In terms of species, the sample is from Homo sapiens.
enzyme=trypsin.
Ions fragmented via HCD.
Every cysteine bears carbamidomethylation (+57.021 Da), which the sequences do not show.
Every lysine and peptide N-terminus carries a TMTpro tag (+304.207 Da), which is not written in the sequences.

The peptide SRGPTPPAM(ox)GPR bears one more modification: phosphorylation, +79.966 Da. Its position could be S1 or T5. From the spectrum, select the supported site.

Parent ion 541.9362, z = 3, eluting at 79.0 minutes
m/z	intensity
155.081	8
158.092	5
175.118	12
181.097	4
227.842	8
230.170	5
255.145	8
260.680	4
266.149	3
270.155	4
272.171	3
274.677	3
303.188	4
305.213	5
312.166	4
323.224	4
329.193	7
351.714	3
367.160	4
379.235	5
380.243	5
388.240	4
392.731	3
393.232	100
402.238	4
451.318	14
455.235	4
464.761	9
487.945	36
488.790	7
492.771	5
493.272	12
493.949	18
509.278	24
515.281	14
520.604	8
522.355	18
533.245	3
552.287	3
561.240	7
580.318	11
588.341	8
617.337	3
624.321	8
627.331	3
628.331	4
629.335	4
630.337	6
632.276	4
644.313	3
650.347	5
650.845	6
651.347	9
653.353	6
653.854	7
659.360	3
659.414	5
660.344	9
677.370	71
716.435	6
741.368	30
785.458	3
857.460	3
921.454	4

The modification resides on T5; written in full, SRGPT(ph)PPAM(ox)GPR. b2++ at 274.677, b3++ at 303.188 and b4++ at 351.714 can be explained by T5 but not by S1.

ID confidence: 99%
Peak identities: 158.09 [y1-NH3+]; 175.12 [y1+]; 255.15 [y2-NH3+]; 266.15 [int PPA]; 272.17 [y2+]; 274.68 [b2++]; 303.19 [b3++]; 305.21 [intact tag]; 312.17 [y3-NH3+]; 329.19 [y3+]; 351.71 [b4++]; 393.23 [b5-H3PO4++]; 509.28 [precursor-H3PO4+++]; 520.60 [precursor-CH4SO+++]; 580.32 [y6-CH4SO+]; 588.34 [b3-NH3+]; 644.31 [y6+]; 677.37 [y7-CH4SO+]; 741.37 [y7+]; 785.46 [b5-H3PO4+]; 921.45 [y9-H3PO4+]